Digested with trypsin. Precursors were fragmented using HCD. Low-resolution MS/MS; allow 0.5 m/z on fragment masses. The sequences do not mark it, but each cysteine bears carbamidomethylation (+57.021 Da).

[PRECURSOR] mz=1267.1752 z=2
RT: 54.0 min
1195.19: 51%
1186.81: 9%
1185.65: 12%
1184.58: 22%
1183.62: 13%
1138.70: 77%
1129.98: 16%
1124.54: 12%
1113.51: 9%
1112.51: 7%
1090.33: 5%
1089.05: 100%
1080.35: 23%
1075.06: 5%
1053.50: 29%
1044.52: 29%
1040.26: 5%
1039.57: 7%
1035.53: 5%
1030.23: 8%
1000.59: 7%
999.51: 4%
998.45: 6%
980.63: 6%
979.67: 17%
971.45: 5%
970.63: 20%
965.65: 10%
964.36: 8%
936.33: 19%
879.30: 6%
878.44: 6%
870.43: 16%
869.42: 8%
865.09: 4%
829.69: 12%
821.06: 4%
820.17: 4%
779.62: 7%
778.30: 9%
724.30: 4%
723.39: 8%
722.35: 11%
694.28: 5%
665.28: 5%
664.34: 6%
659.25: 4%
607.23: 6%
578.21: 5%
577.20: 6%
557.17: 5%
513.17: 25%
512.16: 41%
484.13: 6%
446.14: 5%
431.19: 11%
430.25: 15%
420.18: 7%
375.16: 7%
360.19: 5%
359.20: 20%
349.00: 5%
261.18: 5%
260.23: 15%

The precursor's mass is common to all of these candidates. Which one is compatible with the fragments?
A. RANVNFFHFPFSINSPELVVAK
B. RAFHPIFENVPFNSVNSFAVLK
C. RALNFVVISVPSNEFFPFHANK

Answer B: RAFHPIFENVPFNSVNSFAVLK. b and y ions matched to peaks: 0 for A, 15 for B and 3 for C.

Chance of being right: 99%
Matched peaks: 512.16 (b4), 1080.35 (y19++), 359.20 (y3), 430.25 (y4), 260.23 (y2), 1183.62 (a10), 722.35 (b6), 778.30 (y7), 869.42 (b7), 964.36 (y9), 1112.51 (b9), 375.16 (b3), 484.13 (a4), 998.45 (b8), 577.20 (y5), 664.34 (y6), 360.19 (y3 isotope), 694.28 (a6), 999.51 (b8 isotope)